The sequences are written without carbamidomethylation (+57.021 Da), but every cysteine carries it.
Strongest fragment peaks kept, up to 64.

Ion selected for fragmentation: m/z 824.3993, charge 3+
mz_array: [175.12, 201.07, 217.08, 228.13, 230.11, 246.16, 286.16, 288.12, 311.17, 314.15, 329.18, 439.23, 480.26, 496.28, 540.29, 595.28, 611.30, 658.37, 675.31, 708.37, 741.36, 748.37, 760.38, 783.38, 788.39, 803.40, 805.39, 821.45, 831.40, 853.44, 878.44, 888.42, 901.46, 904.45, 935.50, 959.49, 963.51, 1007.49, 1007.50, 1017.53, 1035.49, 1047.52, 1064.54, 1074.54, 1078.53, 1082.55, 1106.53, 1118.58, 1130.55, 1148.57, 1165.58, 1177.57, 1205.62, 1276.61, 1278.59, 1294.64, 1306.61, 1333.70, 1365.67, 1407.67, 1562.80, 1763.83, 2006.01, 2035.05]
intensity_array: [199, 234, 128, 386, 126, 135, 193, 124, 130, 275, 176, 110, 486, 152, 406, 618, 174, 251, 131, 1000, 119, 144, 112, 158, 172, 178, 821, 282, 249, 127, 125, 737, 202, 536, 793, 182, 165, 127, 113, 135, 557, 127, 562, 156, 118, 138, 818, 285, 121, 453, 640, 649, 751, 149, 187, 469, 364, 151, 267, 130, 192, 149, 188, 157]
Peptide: EDRPFSVGFAAETENLLDYAAR (prob. 0.99)
Mass error: -0.2 ppm | Matched intensity: 59% | Backbone bonds with an ion: 14 of 21 | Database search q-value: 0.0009 | Precursor neutral mass: 2470.176 Da
Peak labels:
y1 175.12
y2 246.16
y4 480.26
y5 595.28
y6 708.37
y7 821.45
y8 935.50
y9 1064.54
y10 1165.58
y11 1294.64
y12 1365.67
b7 831.40
b8 888.42
b9 1035.49
b10 1106.53
b11 1177.57
b12 1306.61
b16 1763.83
y9-NH3 1047.52
y10-NH3 1148.57
y11-H2O 1276.61
y14-H2O²⁺ 783.38
b5-H2O²⁺ 314.15
a2 217.08
a7 803.40
a9 1007.50
a10 1078.53
int NL 228.13

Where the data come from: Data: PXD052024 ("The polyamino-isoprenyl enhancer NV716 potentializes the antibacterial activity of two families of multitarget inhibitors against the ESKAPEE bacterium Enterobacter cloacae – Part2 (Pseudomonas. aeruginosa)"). The sample material stems from Pseudomonas aeruginosa BWHPSA046. The sample: strain: PAO1; material: total cell lysate; extract: streptavidin enrichment of desthiobiotin-clicked proteins. Digest: trypsin. Spectrometer: Q Exactive Plus. The peak lists were processed by MaxQuant, which moves fragments of known charge to their 1+ m/z.